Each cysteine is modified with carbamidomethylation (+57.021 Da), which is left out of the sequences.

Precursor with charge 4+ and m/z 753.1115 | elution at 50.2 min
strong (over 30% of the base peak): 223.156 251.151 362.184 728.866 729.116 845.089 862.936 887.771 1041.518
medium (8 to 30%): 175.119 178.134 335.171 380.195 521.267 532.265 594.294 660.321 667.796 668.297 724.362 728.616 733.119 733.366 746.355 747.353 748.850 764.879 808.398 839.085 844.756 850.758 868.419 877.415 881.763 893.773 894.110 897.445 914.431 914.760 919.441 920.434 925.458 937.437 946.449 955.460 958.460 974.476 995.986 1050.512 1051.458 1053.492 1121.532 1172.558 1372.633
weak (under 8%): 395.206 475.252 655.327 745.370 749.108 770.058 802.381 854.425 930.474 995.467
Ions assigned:
m/z 175.12: y1 +R
m/z 395.21: y3 +YG
m/z 532.27: y4 +H
m/z 660.32: y5 +Q
m/z 1041.52: y9
m/z 521.27: y9++
m/z 1172.56: y10 +M
m/z 1372.63: y12 +AE
m/z 764.88: y13++ +R
m/z 862.94: y15++ +PV
m/z 946.45: y16++ +S(ph)
m/z 877.42: y23+++
m/z 920.43: y24+++ +E
m/z 251.15: b2 +HI
m/z 380.20: b3 +E
m/z 919.44: b16++
m/z 746.36: b20+++
m/z 854.43: y15-NH3++
m/z 897.45: y16-H3PO4++
m/z 937.44: y16-H2O++
m/z 362.18: b3-H2O
m/z 594.29: b11-H3PO4++
m/z 1053.49: b19-NH3++
m/z 223.16: a2
m/z 728.62: precursor-H3PO4++++
m/z 748.85: precursor-NH3++++
Peptide call: HIEPELAGRDS(ph)PVRAEMPGNLQHYGR
Confidence: very high, 99%
Chemical formula: C125H198N41O42PS
Calculated monoisotopic mass: 3008.4076 Da
Error: +3.1 ppm
Organism: Mus musculus
Precursor neutral mass: 3008.417 Da

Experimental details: The origin of the sample is Mus musculus. Sample conditions: strain: C57; material: sensorimotor cortex homogenate; treatment: monomeric alpha-synuclein (control); time: 3 months post-injection; extract: phosphopeptide enrichment (PolyMAC). The proteins had been digested by trypsin. Precursors were fragmented using HCD; instrument: Orbitrap Fusion Lumos.